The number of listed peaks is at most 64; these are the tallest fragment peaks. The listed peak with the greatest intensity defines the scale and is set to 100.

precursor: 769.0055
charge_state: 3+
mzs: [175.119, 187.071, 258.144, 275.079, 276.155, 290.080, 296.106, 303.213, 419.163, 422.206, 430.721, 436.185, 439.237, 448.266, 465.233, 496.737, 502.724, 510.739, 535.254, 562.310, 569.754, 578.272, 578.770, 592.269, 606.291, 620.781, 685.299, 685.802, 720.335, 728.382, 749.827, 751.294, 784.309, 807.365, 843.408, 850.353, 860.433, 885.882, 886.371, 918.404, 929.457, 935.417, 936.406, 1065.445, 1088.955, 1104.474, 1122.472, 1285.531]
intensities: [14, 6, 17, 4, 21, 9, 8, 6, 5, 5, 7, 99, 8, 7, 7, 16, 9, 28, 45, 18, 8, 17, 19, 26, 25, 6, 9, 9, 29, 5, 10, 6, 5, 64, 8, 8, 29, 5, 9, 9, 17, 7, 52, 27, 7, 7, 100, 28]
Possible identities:
  KYRNPSNC(cam)YGEESNAVC(cam)EK | confident
Precursor mass error: +2.1 ppm
Backbone bonds with an ion: 14 of 18
Marked peaks: y10 = 1122.472 | y3 = 436.185 | y7 = 807.365 | y8 = 936.406 | y4 = 535.254 | y6 = 720.335 | b7 = 860.433 | y11 = 1285.531 | b8(2+) = 510.739 | y9 = 1065.445 | b9(2+) = 592.269 | y5 = 606.291 | y2 = 276.155 | b4 = 562.310 | y2-H2O = 258.144 | b12(2+) = 749.827 | b11(2+) iso1 = 685.802 | y8-H2O = 918.404 | b11(2+) = 685.299 | int C(cam)E = 290.080 | b7-NH3 = 843.408 | b14(2+) = 850.353 | y18(2+) = 1088.955 | y10-H2O = 1104.474 | b3 = 448.266 | b7(2+) = 430.721 | b16(2+) = 935.417 | int GE = 187.071 | b10(2+) = 620.781 | b7-NH3(2+) = 422.206 | b15(2+) = 885.882 | b6-H2O = 728.382 | y3-NH3 = 419.163 | int NC(cam) = 275.079

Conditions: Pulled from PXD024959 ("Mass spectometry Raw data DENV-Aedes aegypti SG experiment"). Species listed for the study: Aedes aegypti and Dengue virus. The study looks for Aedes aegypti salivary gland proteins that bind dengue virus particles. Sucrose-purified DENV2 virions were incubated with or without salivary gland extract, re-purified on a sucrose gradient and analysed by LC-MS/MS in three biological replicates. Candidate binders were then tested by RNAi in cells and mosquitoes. The digest was prepared with trypsin.